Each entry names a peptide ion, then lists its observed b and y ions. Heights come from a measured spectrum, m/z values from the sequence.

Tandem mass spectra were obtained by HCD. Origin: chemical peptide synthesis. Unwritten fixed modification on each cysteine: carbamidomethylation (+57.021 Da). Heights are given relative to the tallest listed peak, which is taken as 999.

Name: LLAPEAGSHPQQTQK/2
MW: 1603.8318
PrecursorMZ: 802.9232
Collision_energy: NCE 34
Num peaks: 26
147.113 110 y1
227.175 759 b2
275.171 60 y2
298.213 80 b3
376.219 100 y3
433.728 20 y7 2+
487.259 60 b10 2+
504.278 100 y4
505.754 30 y9 2+
541.273 170 y10 2+
605.794 70 y11 2+
615.317 40 b12 2+
632.336 40 y5
654.321 689 y12 2+
689.839 200 y13 2+
729.389 999 y6
746.381 20 y14 2+
866.448 90 y7
876.457 30 b9
953.480 70 y8
1010.501 200 y9
1081.538 230 y10
1210.581 90 y11
1229.627 10 b12
1307.634 340 y12
1378.671 90 y13

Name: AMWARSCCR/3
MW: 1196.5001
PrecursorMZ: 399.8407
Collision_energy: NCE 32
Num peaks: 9
175.119 110 y1
203.085 40 b2
335.150 30 y2
369.660 40 y5 2+
405.179 300 y6 2+
495.180 20 y3
498.219 999 y7 2+
563.739 180 y8 2+
582.212 130 y4

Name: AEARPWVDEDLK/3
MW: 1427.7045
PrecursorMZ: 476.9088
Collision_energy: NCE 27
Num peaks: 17
147.113 60 y1
201.087 150 b2
260.197 220 y2
356.182 20 b6 2+
375.224 20 y3
405.716 20 b7 2+
428.225 30 b4
501.251 10 y8 2+
504.266 60 y4
579.301 40 y9 2+
614.820 999 y10 2+
619.293 160 y5
679.341 370 y11 2+
711.357 90 b6
718.362 40 y6
810.426 20 b7
1001.494 30 y8

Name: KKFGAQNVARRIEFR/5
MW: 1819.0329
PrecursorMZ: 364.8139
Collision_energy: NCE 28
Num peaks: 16
129.102 170 b2 2+
175.119 50 y1
231.147 10 b4 2+
266.666 20 b5 2+
316.523 50 y7 3+
322.187 110 y2
349.545 50 y8 3+
360.711 60 y5 2+
387.560 559 y9 3+
430.246 999 y10 3+
451.230 10 y3
453.925 350 y11 3+
472.932 579 y12 3+
474.280 10 y7 2+
521.955 400 y13 3+
564.314 30 y4

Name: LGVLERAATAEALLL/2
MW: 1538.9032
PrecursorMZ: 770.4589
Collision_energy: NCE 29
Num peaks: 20
132.102 10 y1
245.186 320 y2
270.181 60 b3
358.270 20 y3
383.265 20 b4
456.269 40 b9 2+
491.788 100 b10 2+
512.308 10 b5
556.309 849 b11 2+
591.828 999 b12 2+
648.370 100 b13 2+
668.409 30 b6
739.446 30 b7
810.483 120 b8
911.531 80 b9
982.568 80 b10
1111.611 150 b11
1182.648 539 b12
1295.732 470 b13
1408.816 20 b14

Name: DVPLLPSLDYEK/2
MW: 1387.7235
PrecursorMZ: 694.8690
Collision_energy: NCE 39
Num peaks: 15
147.113 90 y1
215.103 80 b2
276.155 80 y2
312.155 190 b3
425.239 40 b4
426.211 70 y7 2+
439.219 230 y3
554.246 180 y4
667.330 110 y5
754.362 160 y6
851.415 999 y7
964.499 250 y8
1077.583 60 y9
1113.583 30 b10
1174.635 40 y10

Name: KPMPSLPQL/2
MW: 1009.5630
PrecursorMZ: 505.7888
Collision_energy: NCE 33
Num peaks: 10
132.102 100 y1
226.155 50 b2
260.160 40 y2
357.213 240 y3
376.212 20 b7 2+
454.248 20 b4
541.280 60 b5
654.364 999 b6
751.417 40 b7
879.476 140 b8

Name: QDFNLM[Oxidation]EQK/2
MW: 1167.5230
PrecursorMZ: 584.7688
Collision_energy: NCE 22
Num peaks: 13
147.113 400 y1
244.093 450 b2
275.171 250 y2
389.692 100 y6 2+
391.161 150 b3
404.214 350 y3
463.226 300 y7 2+
505.204 50 b4
551.249 999 y4
664.333 649 y5
778.376 549 y6
925.445 599 y7
1040.472 200 y8

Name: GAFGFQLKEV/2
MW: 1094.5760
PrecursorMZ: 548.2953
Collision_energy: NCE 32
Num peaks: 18
118.086 380 y1
129.066 270 b2
247.129 90 y2
276.134 480 b3
333.156 999 b4
375.224 859 y3
382.221 110 y6 2+
480.224 280 b5
484.266 190 y8 2+
488.308 460 y4
608.283 90 b6
616.366 300 y5
721.367 220 b7
763.435 360 y6
820.456 929 y7
849.462 60 b8
967.525 280 y8
978.504 290 b9